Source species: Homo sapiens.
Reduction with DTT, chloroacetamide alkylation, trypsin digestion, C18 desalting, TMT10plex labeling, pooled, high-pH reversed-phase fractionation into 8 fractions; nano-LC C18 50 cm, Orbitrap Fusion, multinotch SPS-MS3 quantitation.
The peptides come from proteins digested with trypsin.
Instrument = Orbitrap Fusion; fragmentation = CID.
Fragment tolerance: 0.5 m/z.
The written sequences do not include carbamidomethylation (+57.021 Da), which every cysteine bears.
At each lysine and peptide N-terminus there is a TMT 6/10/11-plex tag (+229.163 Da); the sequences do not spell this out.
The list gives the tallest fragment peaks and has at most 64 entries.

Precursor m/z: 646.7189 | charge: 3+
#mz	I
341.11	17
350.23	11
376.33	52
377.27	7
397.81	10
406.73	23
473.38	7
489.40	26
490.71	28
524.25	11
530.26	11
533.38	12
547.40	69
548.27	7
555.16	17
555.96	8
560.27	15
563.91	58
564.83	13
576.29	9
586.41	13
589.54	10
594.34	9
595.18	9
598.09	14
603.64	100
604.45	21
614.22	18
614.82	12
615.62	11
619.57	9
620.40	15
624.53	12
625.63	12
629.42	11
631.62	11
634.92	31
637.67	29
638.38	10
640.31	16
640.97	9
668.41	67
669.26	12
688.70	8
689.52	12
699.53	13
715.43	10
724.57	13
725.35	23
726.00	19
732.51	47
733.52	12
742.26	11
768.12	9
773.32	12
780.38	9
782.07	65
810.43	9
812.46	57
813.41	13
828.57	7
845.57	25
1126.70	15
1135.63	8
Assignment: SGSHTLPALLENLK
Chance of being right: 99%
Modifications: only the fixed ones | Calculated mass: 1937.1352 Da | Matched intensity: 60% | Bonds covered: 8 of 13 | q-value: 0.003 | Cleavage: one end was not made by the enzyme | Residues whose order the peaks leave open: S1-T5, P7-A8
Assignments: b_5^2 at 350.23, y_1 at 376.33, y_1 M+1 at 377.27, b_6^2 at 406.73, y_2 at 489.40, b_8^2 at 490.71, b_9^2 at 547.40, y_8^2 at 563.91, y_3-NH3 at 586.41, b_10^2 or y_3 at 603.64, y_9^2 at 620.40, p-H2O^3 at 640.97, b_11^2 at 668.41, b_5 at 699.53, y_4-NH3 at 715.43, b_12^2 at 725.35, y_4 at 732.51, y_4 M+1 at 733.52, b_13^2 at 782.07, b_6 at 812.46, b_6 M+1 at 813.41, y_5-NH3 at 828.57, y_5 at 845.57, y_8 at 1126.70